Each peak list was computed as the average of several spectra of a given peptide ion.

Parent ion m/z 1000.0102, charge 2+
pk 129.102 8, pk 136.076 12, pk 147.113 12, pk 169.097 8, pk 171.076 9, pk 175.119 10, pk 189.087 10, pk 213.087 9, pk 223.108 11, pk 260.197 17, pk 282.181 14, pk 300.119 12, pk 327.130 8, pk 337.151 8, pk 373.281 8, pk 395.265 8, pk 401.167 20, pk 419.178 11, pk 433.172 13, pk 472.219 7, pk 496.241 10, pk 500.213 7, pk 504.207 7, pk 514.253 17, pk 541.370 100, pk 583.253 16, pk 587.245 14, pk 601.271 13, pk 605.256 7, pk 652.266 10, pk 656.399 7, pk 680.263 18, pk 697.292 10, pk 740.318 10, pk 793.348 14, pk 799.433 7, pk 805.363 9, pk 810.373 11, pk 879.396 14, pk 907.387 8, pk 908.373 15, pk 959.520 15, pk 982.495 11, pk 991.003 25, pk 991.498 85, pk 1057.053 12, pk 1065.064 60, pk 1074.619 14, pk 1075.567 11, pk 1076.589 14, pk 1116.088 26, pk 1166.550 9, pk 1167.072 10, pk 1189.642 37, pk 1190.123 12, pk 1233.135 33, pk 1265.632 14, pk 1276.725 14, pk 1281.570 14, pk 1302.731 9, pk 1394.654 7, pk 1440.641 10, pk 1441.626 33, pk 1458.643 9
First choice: QGTDTGHLN(+0.98)GTFLDPALIK (secure)
Modified residues: deamidation on N9; Calculated mass: 1998.0058 Da; Explained intensity: 49%; Backbone bonds with an ion: 9 of 18; Residues whose order the peaks leave open: Q1-D4, T5-H7, G10-L13, P15-A16
Fragment ions: 129.102 is y1-H2O; 147.113 is y1; 169.097 is PA internal; 213.087 is DP internal; 260.197 is y2; 282.181 is PAL internal; 373.281 is y3; 395.265 is PALI internal; 541.370 is y5; 656.399 is y6; 680.263 is b7-NH3; 697.292 is b7; 793.348 is b8-NH3; 799.433 is y15++; 805.363 is b16-NH3++; 810.373 is b8; 907.387 is b9-H2O; 908.373 is b9-NH3; 991.003 is prec-H2O++; 991.498 is prec-NH3++; 1074.619 is y10; 1189.642 is y11; 1302.731 is y12; 1440.641 is b14-H2O; 1441.626 is b14-NH3; 1458.643 is b14

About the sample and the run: Sample species: Escherichia coli. Fragmented using HCD.